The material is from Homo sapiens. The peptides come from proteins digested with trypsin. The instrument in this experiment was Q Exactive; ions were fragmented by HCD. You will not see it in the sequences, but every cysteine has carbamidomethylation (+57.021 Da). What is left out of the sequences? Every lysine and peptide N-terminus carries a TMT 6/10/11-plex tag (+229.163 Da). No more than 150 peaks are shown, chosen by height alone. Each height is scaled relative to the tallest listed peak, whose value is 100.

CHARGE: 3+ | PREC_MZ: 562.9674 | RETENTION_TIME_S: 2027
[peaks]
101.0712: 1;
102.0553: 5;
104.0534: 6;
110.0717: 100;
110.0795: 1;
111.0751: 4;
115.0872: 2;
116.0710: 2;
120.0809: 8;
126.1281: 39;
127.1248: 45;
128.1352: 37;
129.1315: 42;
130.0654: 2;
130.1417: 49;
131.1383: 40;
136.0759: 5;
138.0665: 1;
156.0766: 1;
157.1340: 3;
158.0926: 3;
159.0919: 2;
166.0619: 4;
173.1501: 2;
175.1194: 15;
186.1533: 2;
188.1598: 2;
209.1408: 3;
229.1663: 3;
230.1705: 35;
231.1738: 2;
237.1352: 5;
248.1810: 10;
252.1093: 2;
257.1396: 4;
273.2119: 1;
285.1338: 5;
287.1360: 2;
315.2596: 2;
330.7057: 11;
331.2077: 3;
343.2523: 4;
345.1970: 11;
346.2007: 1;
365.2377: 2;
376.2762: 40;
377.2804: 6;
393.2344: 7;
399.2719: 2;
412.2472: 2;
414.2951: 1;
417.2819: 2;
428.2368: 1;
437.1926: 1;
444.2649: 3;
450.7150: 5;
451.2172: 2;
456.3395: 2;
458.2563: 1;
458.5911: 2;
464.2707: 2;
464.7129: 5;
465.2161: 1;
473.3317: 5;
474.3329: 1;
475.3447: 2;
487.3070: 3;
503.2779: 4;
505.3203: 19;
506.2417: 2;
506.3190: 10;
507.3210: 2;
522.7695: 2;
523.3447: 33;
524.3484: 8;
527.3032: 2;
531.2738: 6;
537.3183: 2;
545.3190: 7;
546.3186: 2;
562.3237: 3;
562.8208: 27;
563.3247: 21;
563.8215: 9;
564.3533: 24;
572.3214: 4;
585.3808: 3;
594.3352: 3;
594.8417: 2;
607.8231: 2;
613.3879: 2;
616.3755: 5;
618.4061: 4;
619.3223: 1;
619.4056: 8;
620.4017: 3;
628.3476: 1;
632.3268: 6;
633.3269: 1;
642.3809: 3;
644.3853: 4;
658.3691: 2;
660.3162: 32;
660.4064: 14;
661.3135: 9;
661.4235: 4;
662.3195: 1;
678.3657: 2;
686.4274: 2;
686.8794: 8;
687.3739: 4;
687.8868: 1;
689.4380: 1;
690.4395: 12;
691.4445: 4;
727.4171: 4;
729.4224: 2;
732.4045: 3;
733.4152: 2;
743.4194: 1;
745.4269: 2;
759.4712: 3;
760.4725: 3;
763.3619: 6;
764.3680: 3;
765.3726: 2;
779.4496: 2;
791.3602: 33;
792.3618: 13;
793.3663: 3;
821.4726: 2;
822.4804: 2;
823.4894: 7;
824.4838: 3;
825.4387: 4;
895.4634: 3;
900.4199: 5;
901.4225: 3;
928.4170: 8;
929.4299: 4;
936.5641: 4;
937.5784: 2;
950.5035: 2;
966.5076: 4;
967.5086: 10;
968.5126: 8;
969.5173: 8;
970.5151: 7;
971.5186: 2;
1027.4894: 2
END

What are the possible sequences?
DWEMHVHFK
ID confidence: 0.99

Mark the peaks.
y1 = 376.2762; y2 = 523.3447; y3 = 660.4064; y3++ = 330.7057; y4 = 759.4712; b1 = 345.1970; b2 = 531.2738; b3 = 660.3162; b4 = 791.3602; b5 = 928.4170; b5++ = 464.7129; b6 = 1027.4894; a2 = 503.2779; a3 = 632.3268; a4 = 763.3619; a5 = 900.4199; int(HV-CO) = 209.1408; int(HV) = 237.1352; int(HF-CO) = 257.1396; int(HF) = 285.1338; E immonium = 102.0553; M immonium = 104.0534; H immonium = 110.0717; F immonium = 120.0809; W immonium = 159.0919; intact tag = 230.1705; reporter = 126.1281; reporter = 127.1248; reporter = 128.1352; reporter = 129.1315; reporter = 130.1417; reporter = 131.1383; H immonium isotope = 111.0751; intact tag isotope = 231.1738; y3++ isotope = 331.2077; b1 isotope = 346.2007; y1 isotope = 377.2804; b5++ isotope = 465.2161; y2 isotope = 524.3484; a3 isotope = 633.3269; b3 isotope = 661.3135; b3 2nd isotope = 662.3195; y4 isotope = 760.4725; a4 isotope = 764.3680; a4 2nd isotope = 765.3726; b4 isotope = 792.3618; b4 2nd isotope = 793.3663; a5 isotope = 901.4225